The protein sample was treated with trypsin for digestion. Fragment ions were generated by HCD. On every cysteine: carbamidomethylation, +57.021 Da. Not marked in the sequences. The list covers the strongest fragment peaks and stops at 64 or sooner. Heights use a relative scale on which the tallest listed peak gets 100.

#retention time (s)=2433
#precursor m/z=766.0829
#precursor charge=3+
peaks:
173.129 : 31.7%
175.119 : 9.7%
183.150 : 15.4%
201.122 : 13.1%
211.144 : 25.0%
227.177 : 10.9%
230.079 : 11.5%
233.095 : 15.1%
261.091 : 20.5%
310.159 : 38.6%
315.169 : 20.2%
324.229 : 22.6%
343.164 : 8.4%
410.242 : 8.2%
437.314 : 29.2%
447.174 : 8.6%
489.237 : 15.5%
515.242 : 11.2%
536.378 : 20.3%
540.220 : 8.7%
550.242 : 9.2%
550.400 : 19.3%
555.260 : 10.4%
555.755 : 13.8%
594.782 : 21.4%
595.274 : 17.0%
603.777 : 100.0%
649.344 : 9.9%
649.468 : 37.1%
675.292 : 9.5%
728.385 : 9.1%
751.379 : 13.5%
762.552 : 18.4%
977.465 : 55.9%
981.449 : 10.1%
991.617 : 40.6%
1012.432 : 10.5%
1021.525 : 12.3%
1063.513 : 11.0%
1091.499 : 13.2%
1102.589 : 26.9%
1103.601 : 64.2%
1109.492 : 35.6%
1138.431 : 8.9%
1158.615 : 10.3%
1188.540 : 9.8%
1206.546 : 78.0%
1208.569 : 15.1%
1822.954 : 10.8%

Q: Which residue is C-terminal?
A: It is lysine (K).

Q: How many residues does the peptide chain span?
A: Peptide length = 20 residues.

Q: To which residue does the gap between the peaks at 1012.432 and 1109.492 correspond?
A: The interval measures 97.060 and matches proline (P), residue mass 97.053.

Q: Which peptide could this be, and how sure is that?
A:
1. IPLIIVLNDVPPTDEYYGHK | 98%

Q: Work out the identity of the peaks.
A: 183.150 (a2), 211.144 (b2), 227.177 (internal LI), 230.079 (internal ND), 324.229 (b3), 343.164 (internal LND), 437.314 (b4), 550.400 (b5), 603.777 (y10²⁺), 649.468 (b6), 728.385 (y19³⁺), 762.552 (b7), 991.617 (b9), 1012.432 (y8), 1109.492 (y9), 1188.540 (y10-H2O), 1206.546 (y10)